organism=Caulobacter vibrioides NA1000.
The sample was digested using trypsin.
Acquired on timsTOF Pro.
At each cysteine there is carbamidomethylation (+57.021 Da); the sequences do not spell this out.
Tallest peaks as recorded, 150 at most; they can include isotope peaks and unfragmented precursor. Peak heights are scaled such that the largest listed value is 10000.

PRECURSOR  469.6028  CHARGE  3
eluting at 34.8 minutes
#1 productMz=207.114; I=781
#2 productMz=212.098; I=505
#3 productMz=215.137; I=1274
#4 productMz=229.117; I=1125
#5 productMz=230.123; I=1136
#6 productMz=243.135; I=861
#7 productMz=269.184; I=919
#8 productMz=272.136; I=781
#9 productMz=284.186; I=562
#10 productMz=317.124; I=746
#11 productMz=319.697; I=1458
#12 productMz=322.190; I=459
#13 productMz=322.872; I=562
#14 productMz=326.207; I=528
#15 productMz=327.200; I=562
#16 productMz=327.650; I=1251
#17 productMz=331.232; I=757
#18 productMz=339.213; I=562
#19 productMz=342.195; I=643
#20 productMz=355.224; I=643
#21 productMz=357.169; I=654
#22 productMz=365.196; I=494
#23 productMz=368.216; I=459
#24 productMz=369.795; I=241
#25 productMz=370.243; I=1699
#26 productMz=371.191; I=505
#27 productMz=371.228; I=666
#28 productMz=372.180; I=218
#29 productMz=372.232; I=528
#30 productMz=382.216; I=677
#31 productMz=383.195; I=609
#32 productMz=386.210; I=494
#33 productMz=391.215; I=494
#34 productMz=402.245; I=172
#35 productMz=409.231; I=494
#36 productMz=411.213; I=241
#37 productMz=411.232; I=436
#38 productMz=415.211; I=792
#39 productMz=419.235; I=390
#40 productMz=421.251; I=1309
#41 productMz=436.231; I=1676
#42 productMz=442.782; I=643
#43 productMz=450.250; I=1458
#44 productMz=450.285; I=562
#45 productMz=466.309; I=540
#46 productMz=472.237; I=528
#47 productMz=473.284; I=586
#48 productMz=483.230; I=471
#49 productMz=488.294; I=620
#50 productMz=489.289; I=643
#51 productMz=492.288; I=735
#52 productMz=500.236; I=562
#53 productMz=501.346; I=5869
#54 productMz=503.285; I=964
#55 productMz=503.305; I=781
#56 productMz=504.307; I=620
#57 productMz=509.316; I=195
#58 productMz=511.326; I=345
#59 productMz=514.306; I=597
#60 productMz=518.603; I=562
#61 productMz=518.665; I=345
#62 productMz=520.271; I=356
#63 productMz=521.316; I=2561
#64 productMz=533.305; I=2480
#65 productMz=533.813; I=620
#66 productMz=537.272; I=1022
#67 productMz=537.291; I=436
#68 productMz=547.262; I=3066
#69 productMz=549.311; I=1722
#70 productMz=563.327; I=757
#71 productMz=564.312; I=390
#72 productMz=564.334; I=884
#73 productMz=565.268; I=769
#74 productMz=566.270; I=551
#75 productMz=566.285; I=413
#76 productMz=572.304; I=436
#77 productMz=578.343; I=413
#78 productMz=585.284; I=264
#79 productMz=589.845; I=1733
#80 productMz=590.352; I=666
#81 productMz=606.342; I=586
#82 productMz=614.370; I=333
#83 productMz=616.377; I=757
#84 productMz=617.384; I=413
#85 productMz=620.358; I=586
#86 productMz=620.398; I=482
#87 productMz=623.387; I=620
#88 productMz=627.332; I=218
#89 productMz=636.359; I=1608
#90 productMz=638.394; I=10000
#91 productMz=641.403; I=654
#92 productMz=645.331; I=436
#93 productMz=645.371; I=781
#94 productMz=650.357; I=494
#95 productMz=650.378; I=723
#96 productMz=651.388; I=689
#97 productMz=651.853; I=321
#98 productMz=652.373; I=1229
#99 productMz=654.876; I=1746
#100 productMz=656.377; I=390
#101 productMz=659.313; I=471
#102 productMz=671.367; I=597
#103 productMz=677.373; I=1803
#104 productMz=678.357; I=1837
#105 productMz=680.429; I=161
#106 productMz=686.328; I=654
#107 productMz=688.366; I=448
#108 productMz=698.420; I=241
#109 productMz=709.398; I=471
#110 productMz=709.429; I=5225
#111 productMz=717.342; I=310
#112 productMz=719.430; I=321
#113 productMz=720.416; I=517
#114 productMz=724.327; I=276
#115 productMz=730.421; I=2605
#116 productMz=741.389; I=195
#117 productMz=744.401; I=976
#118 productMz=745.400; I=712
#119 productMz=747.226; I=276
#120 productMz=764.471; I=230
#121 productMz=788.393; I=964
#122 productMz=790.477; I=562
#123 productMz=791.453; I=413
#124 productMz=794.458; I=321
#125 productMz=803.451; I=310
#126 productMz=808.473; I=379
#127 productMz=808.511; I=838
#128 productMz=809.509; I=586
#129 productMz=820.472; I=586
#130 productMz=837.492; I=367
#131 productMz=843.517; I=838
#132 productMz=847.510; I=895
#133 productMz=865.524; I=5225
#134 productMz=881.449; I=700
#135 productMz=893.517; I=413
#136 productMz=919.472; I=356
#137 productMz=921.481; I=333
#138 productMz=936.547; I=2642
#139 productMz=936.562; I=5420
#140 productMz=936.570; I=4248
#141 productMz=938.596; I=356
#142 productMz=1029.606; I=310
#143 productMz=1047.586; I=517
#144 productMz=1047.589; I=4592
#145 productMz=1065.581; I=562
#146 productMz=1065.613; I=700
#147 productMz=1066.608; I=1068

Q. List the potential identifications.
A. VEIEAGVAHIQLK (near certain)

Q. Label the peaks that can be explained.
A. 229.117 b2; 319.697 y5^2; 322.190 AHI internal; 355.224 y6^2; 365.196 GVAH internal; 370.243 y3-18; 371.191 IEAG internal; 371.228 y3-17; 501.346 y4; 533.305 y10^2; 589.845 y11^2; 590.352 y11^2 iso1; 638.394 y5; 645.371 y12-18^2; 709.429 y6; 808.511 y7; 809.509 y7 iso1; 865.524 y8; 936.562 y9; 1047.589 y10-18; 1065.613 y10

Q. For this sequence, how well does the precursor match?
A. The calculated m/z is 469.6049, so the error is -4.5 ppm.

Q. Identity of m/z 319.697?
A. The peak at m/z 319.697 comes from y5^2, that is, the last 5 residues (HIQLK), charge 2+.

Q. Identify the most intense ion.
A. Peak at m/z 638.394, assigned y5: the last 5 residues (HIQLK), charge 1+.

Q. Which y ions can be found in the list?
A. y4, y5, y6, y7, y8, y9, y10 and y11.